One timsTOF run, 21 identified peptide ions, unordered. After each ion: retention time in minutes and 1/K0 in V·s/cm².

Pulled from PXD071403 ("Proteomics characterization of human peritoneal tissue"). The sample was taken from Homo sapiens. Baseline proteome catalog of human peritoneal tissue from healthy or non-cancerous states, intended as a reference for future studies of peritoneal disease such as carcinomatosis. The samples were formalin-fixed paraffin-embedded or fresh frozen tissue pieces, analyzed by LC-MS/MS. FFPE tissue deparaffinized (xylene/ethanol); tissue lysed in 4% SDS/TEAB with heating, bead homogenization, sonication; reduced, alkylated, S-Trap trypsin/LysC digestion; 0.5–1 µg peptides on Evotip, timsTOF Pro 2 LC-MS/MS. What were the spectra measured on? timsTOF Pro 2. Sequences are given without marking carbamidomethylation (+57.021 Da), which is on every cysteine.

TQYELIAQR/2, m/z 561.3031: 15.2 min, 1/K0 0.856
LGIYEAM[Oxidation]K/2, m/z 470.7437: 12.0 min, 1/K0 0.782
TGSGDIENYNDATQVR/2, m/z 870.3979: 13.9 min, 1/K0 1.022
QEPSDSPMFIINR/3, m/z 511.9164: 25.5 min, 1/K0 0.763
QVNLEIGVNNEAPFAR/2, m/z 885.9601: 26.8 min, 1/K0 1.056
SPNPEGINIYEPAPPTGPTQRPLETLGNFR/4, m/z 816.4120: 29.9 min, 1/K0 0.994
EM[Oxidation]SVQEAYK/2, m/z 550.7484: 7.4 min, 1/K0 0.862
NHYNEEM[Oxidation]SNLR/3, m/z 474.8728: 6.3 min, 1/K0 0.756
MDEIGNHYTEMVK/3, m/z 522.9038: 16.4 min, 1/K0 0.801
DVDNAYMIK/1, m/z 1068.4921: 16.4 min, 1/K0 1.383
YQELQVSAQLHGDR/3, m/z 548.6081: 14.9 min, 1/K0 0.824
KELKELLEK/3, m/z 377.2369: 10.3 min, 1/K0 0.698
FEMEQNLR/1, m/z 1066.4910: 15.3 min, 1/K0 1.382
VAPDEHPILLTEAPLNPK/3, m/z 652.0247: 20.9 min, 1/K0 0.921
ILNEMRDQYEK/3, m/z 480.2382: 11.8 min, 1/K0 0.735
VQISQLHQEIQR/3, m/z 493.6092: 13.8 min, 1/K0 0.764
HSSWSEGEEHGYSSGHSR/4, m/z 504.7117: 6.3 min, 1/K0 0.786
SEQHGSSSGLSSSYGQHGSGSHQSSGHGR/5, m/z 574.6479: 4.9 min, 1/K0 0.821
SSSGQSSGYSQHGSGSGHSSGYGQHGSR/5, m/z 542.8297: 4.7 min, 1/K0 0.805
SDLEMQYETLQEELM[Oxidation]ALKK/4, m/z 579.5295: 33.7 min, 1/K0 0.796
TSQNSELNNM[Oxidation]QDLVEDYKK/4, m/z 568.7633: 15.4 min, 1/K0 0.792